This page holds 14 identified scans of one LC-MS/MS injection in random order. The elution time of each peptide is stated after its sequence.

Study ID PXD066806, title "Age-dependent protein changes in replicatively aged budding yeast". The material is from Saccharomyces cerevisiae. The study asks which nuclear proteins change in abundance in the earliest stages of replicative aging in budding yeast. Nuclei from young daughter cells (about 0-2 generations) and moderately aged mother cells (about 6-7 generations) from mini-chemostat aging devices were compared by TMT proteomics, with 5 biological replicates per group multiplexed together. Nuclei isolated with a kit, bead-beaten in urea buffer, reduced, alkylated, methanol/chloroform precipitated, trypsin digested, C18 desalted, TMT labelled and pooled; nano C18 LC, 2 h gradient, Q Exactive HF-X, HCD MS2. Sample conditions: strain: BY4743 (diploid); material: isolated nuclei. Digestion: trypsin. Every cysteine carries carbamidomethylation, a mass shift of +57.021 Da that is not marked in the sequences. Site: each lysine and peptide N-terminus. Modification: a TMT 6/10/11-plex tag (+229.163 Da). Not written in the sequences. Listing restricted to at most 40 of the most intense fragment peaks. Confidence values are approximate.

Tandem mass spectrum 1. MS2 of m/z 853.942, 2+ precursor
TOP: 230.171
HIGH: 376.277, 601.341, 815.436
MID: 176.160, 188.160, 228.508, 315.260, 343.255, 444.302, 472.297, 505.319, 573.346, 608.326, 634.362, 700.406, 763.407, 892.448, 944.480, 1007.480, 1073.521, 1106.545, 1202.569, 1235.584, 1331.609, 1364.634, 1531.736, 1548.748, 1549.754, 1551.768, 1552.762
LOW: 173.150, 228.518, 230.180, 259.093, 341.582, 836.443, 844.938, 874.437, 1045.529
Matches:
1. LEEVDEEEEK - 0.99
Marked peaks: 376.28 y1; 505.32 y2; 634.36 y3; 763.41 y4; 892.45 y5; 1007.48 y6; 1106.55 y7; 1235.58 y8; 1364.63 y9; 343.26 b1; 472.30 b2; 601.34 b3; 700.41 b4; 815.44 b5; 944.48 b6; 1073.52 b7; 1202.57 b8; 1331.61 b9; 874.44 y5-H2O; 315.26 a1; 444.30 a2; 573.35 a3; 1045.53 a7; 844.94 precursor-H2O++; 259.09 int. EE; 230.17 intact tag
Retention time: 74.6 min

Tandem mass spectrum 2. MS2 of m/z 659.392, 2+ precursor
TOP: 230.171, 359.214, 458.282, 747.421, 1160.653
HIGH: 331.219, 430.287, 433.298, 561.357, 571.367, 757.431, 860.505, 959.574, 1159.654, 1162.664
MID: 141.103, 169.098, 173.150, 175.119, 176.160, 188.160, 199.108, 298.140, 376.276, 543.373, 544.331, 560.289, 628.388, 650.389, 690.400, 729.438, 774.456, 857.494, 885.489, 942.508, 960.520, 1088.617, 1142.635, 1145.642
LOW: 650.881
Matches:
1. EVLGEQGK - 0.99
Marked peaks: 376.28 y1; 433.30 y2; 561.36 y3; 690.40 y4; 747.42 y5; 860.51 y6; 959.57 y7; 359.21 b1; 458.28 b2; 571.37 b3; 628.39 b4; 757.43 b5; 885.49 b6; 942.51 b7; 544.33 y3-NH3; 331.22 a1; 430.29 a2; 543.37 a3; 729.44 a5; 857.49 a6; 650.39 precursor-H2O++; 650.88 precursor-NH3++; 230.17 intact tag
Retention time: 60.9 min

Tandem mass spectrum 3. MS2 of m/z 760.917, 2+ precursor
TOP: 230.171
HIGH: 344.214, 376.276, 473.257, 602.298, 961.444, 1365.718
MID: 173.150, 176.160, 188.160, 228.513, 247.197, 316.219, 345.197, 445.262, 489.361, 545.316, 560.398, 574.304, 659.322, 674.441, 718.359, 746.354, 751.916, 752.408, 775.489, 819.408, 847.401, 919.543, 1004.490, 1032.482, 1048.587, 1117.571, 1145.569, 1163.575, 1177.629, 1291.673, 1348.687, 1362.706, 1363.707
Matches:
1. NEEGSTNALK - 0.99
Marked peaks: 376.28 y1; 489.36 y2; 560.40 y3; 674.44 y4; 775.49 y5; 919.54 y7; 1048.59 y8; 1177.63 y9; 344.21 b1; 473.26 b2; 602.30 b3; 659.32 b4; 746.35 b5; 847.40 b6; 961.44 b7; 1032.48 b8; 1145.57 b9; 316.22 a1; 445.26 a2; 574.30 a3; 718.36 a5; 819.41 a6; 1004.49 a8; 1117.57 a9; 751.92 precursor-H2O++; 752.41 precursor-NH3++; 230.17 intact tag
Retention time: 52.6 min

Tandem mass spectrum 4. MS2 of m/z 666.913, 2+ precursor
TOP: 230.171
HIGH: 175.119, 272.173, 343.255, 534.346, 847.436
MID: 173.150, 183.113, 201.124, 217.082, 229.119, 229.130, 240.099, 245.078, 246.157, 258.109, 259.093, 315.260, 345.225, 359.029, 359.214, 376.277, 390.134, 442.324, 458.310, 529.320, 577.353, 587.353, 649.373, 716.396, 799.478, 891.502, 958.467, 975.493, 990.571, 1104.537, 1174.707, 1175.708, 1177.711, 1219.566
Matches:
1. IVLEDGTK - 0.99
Marked peaks: 376.28 y1; 534.35 y3; 649.37 y4; 891.50 y6; 990.57 y7; 343.26 b1; 442.32 b2; 799.48 b5; 315.26 a1; 230.17 intact tag
Retention time: 78.9 min

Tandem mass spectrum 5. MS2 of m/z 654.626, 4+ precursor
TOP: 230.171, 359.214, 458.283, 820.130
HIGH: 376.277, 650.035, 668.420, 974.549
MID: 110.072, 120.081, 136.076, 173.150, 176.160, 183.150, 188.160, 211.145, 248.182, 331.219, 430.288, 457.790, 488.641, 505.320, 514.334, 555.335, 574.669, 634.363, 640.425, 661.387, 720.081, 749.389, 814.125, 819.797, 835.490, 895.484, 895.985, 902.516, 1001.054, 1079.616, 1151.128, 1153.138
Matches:
1. EVPIPEEEKKDEEK - 0.99
Marked peaks: 376.28 y1; 505.32 y2; 634.36 y3; 749.39 y4; 488.64 y6+++; 574.67 y8+++; 974.55 y10++; 650.04 y10+++; 1079.62 y12++; 720.08 y12+++; 359.21 b1; 458.28 b2; 555.34 b3; 668.42 b4; 661.39 b11+++; 331.22 a1; 430.29 a2; 640.43 a4; 183.15 int. PI-CO; 211.15 int. PI; 230.17 intact tag
Retention time: 123.2 min

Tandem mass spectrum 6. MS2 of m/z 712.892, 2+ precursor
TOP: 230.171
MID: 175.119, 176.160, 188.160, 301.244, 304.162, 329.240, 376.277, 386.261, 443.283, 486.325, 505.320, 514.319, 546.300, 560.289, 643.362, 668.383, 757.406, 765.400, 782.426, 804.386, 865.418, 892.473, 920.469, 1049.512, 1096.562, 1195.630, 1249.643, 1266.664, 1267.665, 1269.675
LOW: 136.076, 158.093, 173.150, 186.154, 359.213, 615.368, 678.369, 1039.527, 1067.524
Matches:
1. VGGAENYEK - 0.99
Marked peaks: 376.28 y1; 505.32 y2; 668.38 y3; 782.43 y4; 1039.53 y7; 329.24 b1; 386.26 b2; 443.28 b3; 514.32 b4; 643.36 b5; 757.41 b6; 920.47 b7; 1049.51 b8; 765.40 y4-NH3; 301.24 a1; 486.33 a4; 615.37 a5; 892.47 a7; 136.08 immonium Y; 230.17 intact tag
Retention time: 59.5 min

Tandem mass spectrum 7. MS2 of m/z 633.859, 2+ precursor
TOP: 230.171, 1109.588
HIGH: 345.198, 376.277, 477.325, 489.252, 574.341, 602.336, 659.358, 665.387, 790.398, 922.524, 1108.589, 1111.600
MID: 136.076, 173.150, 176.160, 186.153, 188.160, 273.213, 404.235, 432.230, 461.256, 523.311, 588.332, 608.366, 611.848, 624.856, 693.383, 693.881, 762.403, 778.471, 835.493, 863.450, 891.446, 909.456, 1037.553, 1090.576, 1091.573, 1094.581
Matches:
1. DSGIGMTK - 0.99
Marked peaks: 376.28 y1; 477.33 y2; 608.37 y3; 665.39 y4; 778.47 y5; 835.49 y6; 922.52 y7; 345.20 b1; 432.23 b2; 489.25 b3; 602.34 b4; 659.36 b5; 790.40 b6; 891.45 b7; 404.24 a2; 461.26 a3; 574.34 a4; 762.40 a6; 863.45 a7; 624.86 precursor-H2O++; 230.17 intact tag
Retention time: 62.8 min

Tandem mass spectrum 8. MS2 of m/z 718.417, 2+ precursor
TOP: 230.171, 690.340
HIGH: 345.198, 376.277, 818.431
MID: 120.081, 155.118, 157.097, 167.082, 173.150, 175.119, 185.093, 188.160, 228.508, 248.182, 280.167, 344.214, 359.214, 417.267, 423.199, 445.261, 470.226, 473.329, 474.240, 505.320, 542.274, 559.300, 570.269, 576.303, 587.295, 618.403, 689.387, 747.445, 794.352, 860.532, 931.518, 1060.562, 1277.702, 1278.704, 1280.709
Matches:
1. NTMIELEK - 0.99
Marked peaks: 376.28 y1; 505.32 y2; 618.40 y3; 747.45 y4; 860.53 y5; 344.21 b1; 445.26 b2; 576.30 b3; 689.39 b4; 818.43 b5; 931.52 b6; 1060.56 b7; 417.27 a2; 230.17 intact tag
Retention time: 83.7 min

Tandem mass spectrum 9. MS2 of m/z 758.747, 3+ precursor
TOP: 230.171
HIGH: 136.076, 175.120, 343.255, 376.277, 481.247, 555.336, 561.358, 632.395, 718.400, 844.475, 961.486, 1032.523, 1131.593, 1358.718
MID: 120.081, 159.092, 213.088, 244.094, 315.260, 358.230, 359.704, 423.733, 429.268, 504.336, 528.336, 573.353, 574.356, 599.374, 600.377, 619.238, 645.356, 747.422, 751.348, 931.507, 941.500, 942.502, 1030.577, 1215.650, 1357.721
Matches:
1. IPDYQDAVIVSPDAGGAK - 0.99
Marked peaks: 376.28 y1; 504.34 y3; 561.36 y4; 632.40 y5; 747.42 y6; 844.48 y7; 931.51 y8; 1030.58 y9; 343.26 b1; 555.34 b3; 718.40 b4; 961.49 b6; 1032.52 b7; 1131.59 b8; 315.26 a1; 213.09 int. PD; 244.09 int. QD; 619.24 int. PDYQD; 136.08 immonium Y; 230.17 intact tag
Retention time: 116.5 min

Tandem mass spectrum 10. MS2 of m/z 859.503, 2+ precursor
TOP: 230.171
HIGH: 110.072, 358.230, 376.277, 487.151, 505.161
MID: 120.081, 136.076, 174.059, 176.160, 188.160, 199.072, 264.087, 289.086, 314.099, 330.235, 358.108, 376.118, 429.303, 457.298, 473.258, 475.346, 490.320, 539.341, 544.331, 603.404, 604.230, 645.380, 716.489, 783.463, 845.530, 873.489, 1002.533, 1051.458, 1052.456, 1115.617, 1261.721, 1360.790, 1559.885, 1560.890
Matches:
1. QVSTLDELLNK - 0.99
Marked peaks: 376.28 y1; 490.32 y2; 603.40 y3; 716.49 y4; 845.53 y5; 1261.72 y9; 1360.79 y10; 358.23 b1; 457.30 b2; 544.33 b3; 645.38 b4; 873.49 b6; 1002.53 b7; 1115.62 b8; 330.24 a1; 429.30 a2; 230.17 intact tag
Retention time: 123.0 min

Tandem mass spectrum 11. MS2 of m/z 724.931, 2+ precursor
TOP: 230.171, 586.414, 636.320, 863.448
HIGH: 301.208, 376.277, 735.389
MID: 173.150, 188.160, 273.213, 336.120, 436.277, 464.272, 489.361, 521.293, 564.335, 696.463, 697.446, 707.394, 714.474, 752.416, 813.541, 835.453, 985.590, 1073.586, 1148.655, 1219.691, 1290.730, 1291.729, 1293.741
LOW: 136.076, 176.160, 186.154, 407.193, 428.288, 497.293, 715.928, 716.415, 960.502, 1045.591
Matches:
1. AYGDVQPLK - 0.99
Marked peaks: 376.28 y1; 489.36 y2; 586.41 y3; 714.47 y4; 813.54 y5; 985.59 y7; 1148.66 y8; 301.21 b1; 464.27 b2; 521.29 b3; 636.32 b4; 735.39 b5; 863.45 b6; 960.50 b7; 1073.59 b8; 696.46 y4-H2O; 697.45 y4-NH3; 273.21 a1; 436.28 a2; 707.39 a5; 835.45 a6; 1045.59 a8; 715.93 precursor-H2O++; 716.42 precursor-NH3++; 336.12 int. YGD; 136.08 immonium Y; 230.17 intact tag
Retention time: 75.6 min

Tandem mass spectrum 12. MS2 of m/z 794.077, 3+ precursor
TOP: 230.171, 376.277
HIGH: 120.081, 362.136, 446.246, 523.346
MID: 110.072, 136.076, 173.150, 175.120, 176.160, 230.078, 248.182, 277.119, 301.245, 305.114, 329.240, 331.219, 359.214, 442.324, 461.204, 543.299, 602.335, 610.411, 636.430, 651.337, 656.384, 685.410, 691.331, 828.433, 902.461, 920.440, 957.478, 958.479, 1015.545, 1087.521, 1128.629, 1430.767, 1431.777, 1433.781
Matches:
1. TDPIGDEEQSINDTIFK - 0.99
Marked peaks: 376.28 y1; 523.35 y2; 636.43 y3; 331.22 b1; 446.25 b2; 543.30 b3; 656.38 b4; 828.43 b6; 957.48 b7; 120.08 immonium F; 230.17 intact tag; 958.48 b7 isotope
Retention time: 122.1 min

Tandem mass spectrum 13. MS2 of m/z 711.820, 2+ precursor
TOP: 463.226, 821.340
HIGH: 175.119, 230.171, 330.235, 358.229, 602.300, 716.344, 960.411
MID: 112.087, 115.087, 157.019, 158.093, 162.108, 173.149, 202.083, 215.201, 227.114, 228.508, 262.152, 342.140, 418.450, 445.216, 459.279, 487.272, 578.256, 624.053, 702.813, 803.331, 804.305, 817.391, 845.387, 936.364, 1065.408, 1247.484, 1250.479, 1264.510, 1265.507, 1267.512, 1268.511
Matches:
1. QEDGGEDSNSR - 0.99
Marked peaks: 175.12 y1; 262.15 y2; 463.23 y4; 578.26 y5; 821.34 y8; 936.36 y9; 1065.41 y10; 358.23 b1; 487.27 b2; 602.30 b3; 716.34 b5; 845.39 b6; 960.41 b7; 158.09 y1-NH3; 445.22 y4-H2O; 803.33 y8-H2O; 330.24 a1; 459.28 a2; 817.39 a6; 702.81 precursor-H2O++; 202.08 int. SN; 112.09 immonium R-NH3; 230.17 intact tag
Retention time: 19.5 min

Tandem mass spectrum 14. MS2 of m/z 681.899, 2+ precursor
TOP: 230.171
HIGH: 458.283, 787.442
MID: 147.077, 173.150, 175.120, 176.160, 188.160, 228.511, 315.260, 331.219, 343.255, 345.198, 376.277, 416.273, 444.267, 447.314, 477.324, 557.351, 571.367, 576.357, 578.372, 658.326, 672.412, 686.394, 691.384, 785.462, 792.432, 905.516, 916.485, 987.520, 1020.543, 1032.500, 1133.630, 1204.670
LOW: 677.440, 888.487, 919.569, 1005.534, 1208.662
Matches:
1. IDLTDEAK - 0.99
Marked peaks: 376.28 y1; 447.31 y2; 576.36 y3; 691.38 y4; 792.43 y5; 905.52 y6; 1020.54 y7; 343.26 b1; 458.28 b2; 571.37 b3; 672.41 b4; 787.44 b5; 916.49 b6; 987.52 b7; 888.49 y6-NH3; 315.26 a1; 230.17 intact tag
Retention time: 81.1 min